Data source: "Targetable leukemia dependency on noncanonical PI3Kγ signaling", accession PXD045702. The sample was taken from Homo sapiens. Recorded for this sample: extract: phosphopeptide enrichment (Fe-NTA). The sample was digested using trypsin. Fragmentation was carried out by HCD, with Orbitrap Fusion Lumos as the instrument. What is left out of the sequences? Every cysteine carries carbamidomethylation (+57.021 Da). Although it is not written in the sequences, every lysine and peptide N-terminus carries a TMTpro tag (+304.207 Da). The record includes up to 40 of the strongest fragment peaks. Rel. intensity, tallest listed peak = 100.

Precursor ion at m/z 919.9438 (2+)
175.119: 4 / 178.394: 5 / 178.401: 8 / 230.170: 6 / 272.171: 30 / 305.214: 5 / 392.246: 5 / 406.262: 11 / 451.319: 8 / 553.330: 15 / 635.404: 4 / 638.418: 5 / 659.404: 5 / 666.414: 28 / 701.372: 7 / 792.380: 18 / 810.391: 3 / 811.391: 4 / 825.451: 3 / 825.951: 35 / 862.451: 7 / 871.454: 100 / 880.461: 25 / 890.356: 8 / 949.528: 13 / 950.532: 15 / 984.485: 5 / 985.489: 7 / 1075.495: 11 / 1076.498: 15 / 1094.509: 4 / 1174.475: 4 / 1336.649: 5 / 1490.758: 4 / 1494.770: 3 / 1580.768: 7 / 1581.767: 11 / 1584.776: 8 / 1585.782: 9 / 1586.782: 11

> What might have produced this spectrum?
TFLPGEPPPCS(ph)PR [99%]

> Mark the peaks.
y1 175.119, y2 272.171, whole tag 305.214, b1 406.262, b2 553.330, a3 638.418, b3 666.414, y7-H3PO4 792.380, y7 890.356, b6 949.528, b6 isotope 950.532, y10-H3PO4 1075.495